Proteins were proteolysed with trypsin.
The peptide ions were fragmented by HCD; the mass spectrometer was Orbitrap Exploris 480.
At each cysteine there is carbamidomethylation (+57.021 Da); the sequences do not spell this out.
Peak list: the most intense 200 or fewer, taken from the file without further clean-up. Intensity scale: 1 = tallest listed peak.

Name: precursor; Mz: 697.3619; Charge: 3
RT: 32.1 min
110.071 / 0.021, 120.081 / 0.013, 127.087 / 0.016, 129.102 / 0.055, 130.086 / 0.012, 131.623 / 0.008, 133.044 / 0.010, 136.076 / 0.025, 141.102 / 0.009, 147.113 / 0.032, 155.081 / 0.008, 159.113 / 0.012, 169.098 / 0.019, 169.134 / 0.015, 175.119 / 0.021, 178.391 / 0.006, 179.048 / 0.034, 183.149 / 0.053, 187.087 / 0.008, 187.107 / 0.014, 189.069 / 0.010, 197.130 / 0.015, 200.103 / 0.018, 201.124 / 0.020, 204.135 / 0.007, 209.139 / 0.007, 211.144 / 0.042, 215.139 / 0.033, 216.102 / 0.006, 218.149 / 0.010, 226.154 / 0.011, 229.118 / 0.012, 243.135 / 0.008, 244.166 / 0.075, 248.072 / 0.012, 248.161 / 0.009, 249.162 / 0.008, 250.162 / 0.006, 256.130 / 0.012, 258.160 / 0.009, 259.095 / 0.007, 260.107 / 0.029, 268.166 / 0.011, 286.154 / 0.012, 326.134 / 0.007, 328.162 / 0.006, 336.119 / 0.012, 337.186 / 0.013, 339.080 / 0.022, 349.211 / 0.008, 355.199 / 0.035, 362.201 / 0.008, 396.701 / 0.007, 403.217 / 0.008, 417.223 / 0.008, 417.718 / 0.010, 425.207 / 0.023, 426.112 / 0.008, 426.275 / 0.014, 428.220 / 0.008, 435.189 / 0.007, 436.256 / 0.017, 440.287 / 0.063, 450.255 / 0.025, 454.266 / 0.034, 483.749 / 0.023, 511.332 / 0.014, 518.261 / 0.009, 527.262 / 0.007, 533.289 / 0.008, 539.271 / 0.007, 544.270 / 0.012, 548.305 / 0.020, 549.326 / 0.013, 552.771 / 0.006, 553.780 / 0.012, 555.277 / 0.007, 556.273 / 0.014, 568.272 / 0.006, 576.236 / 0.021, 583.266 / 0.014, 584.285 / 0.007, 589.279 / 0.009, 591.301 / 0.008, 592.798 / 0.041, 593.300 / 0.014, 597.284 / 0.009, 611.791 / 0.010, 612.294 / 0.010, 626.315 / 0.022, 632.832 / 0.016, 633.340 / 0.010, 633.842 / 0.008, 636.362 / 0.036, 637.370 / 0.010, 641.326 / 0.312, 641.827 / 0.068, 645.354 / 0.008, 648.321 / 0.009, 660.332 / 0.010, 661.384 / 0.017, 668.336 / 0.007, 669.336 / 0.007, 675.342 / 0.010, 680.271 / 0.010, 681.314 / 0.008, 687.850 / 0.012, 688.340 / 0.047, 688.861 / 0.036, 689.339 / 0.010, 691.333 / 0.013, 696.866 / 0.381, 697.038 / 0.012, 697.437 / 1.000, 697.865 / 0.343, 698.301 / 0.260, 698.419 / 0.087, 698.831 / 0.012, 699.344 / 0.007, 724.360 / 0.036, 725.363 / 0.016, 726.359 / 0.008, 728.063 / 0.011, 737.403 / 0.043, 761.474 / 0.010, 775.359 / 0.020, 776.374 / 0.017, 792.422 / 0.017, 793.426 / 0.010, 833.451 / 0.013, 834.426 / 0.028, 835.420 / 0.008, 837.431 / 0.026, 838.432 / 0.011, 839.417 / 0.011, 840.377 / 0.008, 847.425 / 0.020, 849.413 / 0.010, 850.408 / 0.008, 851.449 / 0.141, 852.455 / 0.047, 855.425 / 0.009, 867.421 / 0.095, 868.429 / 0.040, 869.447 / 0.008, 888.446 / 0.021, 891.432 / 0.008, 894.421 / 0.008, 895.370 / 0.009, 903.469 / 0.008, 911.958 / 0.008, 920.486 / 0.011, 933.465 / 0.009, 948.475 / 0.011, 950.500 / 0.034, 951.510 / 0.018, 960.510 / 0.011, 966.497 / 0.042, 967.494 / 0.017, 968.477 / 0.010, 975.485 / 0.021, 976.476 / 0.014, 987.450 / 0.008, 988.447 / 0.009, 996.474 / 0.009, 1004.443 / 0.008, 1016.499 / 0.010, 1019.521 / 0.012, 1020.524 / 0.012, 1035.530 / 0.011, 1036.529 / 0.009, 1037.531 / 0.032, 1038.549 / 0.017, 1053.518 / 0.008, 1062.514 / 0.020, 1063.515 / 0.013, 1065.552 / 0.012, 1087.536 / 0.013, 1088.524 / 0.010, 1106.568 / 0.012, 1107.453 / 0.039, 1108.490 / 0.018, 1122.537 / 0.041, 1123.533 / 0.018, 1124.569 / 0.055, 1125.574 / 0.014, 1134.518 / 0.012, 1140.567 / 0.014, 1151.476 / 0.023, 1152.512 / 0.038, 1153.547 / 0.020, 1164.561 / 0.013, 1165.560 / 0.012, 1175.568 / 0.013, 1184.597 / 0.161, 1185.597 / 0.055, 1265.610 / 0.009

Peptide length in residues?
The peptide is 22 residues long.

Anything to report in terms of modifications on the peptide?
No, nothing to report.

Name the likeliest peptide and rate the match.
1. APVSPSSPSGVSSVNTSVTTTK (prob. 99%)

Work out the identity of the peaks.
y20^3	641.326
y8	851.449
b10	867.421
y11	1124.569
y1-H2O	129.102
y8+i	852.455
y7	737.403
b11	966.497
b13-H2O	1122.537
b10+i	868.429
y6	636.362
y15-NH3^2	724.360
b4	355.199
y1	147.113
y8-NH3	834.426
y4	450.255
b7	626.315
b2	169.098
b13-H2O+i	1123.533
b11+i	967.494
b13	1140.567
y11+i	1125.574
y8-H2O	833.451
y5	549.326
b4-H2O	337.186
y11-H2O	1106.568
y1-NH3	130.086
y11-H2O^2	553.780
b11-H2O	948.475
b3	268.166
b12-H2O	1035.530
b10-H2O	849.413
y8-NH3^2	417.718
y14-H2O^2	675.342
y6+i	637.370
b12-H2O+i	1036.529
y2	248.161
a2	141.102
y8-H2O^2	417.223
VTTT internal	403.217
y19^2	911.958
y3	349.211
b12	1053.518
PVSPSS internal	555.277
Probable co-eluting peptide: LPPAQQDEIIDR, charge 2, m/z 697.87; its peaks: y1 175.119, b2 211.144, y5 645.354, y7 888.446, y8 1016.499, y9 1087.536, y10 1184.597